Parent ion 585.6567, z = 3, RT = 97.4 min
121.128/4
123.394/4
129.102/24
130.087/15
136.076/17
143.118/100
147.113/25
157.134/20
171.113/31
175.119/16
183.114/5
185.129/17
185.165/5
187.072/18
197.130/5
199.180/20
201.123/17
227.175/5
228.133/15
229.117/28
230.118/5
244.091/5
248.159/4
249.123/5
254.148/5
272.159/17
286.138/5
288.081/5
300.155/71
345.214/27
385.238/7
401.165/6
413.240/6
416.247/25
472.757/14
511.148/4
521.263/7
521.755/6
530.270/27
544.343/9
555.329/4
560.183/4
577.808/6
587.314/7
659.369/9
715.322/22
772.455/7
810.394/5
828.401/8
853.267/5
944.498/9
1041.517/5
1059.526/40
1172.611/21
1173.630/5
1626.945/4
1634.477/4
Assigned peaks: {"y1 +K": 147.113, "y2 +T": 248.159, "y3 +P": 345.214, "y4 +A": 416.247, "y5 +K": 544.343, "y6 +D": 659.369, "y7 +I": 772.455, "y9 +GS(fo)": 944.498, "y9²⁺": 472.757, "y10 +D": 1059.526, "y10²⁺": 530.270, "y11 +L": 1172.611, "b2 +GI": 171.113, "y1-H2O": 129.102, "y1-NH3": 130.087, "y10-H2O": 1041.517, "y10-H2O²⁺": 521.263, "y10-NH3²⁺": 521.755, "y11-H2O²⁺": 577.808, "a2": 143.118, "internal AI-CO": 157.134, "internal AI": 185.129, "internal DA": 187.072, "internal II-CO": 199.180, "internal ID-CO": 201.123, "internal II": 227.175, "internal ID": 229.117, "internal LDG": 286.138, "internal DGS(fo)": 288.081, "internal IDA": 300.155, "internal LDGS(fo)": 401.165, "internal IIDA": 413.240, "internal ID M+1": 230.118, "y11 M+1": 1173.630}
Match: GIIDAILDGS(fo)IDKAPTK
How sure: 0.85
Elemental formula: C77H131N19O27
Calculated mass: 1753.9462 Da
Precursor mass error: +1.2 ppm
Explained intensity: 78%
Bonds covered: 11 of 16
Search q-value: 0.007

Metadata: Sample details: organism: human gut metagenome; material: feces. Protease: trypsin. The instrument in this experiment was Q Exactive HF.